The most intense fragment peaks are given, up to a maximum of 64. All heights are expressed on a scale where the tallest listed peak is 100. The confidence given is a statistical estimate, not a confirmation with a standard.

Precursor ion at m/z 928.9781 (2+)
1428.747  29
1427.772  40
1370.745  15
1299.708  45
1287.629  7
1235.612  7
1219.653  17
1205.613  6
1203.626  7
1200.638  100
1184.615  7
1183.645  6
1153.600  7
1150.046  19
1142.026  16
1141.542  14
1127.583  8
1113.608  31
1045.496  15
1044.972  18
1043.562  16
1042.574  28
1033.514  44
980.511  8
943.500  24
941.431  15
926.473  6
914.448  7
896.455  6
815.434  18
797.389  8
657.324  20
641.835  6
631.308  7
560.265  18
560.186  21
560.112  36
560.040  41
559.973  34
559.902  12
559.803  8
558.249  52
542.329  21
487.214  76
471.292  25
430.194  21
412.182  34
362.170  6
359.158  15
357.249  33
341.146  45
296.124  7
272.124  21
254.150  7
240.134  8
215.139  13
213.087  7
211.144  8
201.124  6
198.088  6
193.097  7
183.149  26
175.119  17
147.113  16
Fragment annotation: 147.113 = y1 | 357.249 = y3 | 471.292 = y4 | 542.329 = y5 | 943.500 = y8 | 1042.574 = y9 | 1113.608 = y10 | 1200.638 = y11 | 1299.708 = y12 | 1370.745 = y13 | 1427.772 = y14 | 272.124 = b2 | 359.158 = b3 | 430.194 = b4 | 487.214 = b5 | 558.249 = b6 | 657.324 = b7 | 926.473 = y8-NH3 | 341.146 = b3-H2O | 412.182 = b4-H2O | 896.455 = b10-H2O | 183.149 = internal-PI-CO | 201.124 = internal-LS | 211.144 = internal-PI
Potential peptides:
- [Carbamyl]-DLSAGAVSAVQC[Carbamidomethyl]IANPIK, probability 0.99
Modified residues: carbamylation on the N-terminus and carbamidomethylation on C12 | Formula: C78H133N23O27S | Calculated mass: 1855.9462 Da | Intensity explained: 56% | Measured neutral mass: 1855.942 Da | Residues the ladder does not order: D1-L2, Q11-I13, P16-I17

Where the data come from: Source organism: Homo sapiens. Sample conditions: strain: NB4; material: cells; medium: RPMI-1640; method: label-free nanoLC-MS/MS, Q Exactive, Top10 HCD. The digest was prepared with trypsin. Ion dissociation was performed by HCD.